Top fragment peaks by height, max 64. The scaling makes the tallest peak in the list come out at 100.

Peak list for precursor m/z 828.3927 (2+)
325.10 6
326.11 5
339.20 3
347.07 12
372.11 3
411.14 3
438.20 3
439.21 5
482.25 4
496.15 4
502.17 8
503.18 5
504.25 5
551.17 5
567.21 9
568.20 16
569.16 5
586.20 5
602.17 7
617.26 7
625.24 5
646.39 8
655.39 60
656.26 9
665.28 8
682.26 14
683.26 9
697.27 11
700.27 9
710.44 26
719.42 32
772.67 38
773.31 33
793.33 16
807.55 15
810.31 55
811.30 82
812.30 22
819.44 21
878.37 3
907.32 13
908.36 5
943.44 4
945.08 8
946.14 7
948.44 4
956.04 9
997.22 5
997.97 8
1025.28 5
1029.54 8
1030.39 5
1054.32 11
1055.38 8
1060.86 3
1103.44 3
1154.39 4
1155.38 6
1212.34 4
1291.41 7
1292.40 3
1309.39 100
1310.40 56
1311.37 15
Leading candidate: FAQPGTFEFEYASR[Label:13C(6)] [0.99]
Elemental formula: C71[13C]6H104N18O23
Intensity explained: 44%
Backbone bonds with an ion: 10 of 13
Protein match: Paraspeckle component 1 (PSPC1, Q8WXF1)
Protein's organism: Homo sapiens
Order not shown by the fragments: F1-A2, A12-R14
Annotation: y_11 = 1309.39, y_11++ = 655.39, y_11 isotope = 1310.40, y_12++ = 719.42, y_12-H2O++ = 710.44, precursor-H2O++ = 819.44, y_7 = 907.32, b_3 = 347.07, y_8 = 1054.32, y_4 = 502.17, y_8 isotope = 1055.38, b_6 = 602.17, y_11-H2O = 1291.41, y_9 = 1155.38, y_7 isotope = 908.36, b_9 = 1025.28, y_10 = 1212.34, b_10 = 1154.39, b_8 = 878.37, y_3 = 339.20

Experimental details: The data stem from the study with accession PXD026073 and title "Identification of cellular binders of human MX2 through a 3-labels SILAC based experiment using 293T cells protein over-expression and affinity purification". The sample under study is from Homo sapiens. Recorded for this sample: strain: 293T; material: cell lysate; extract: streptavidin affinity purification. Protease for the digest: trypsin. The measurements were made on LTQ Orbitrap Velos. Fragments were measured at unit resolution, so match them within 0.5 m/z.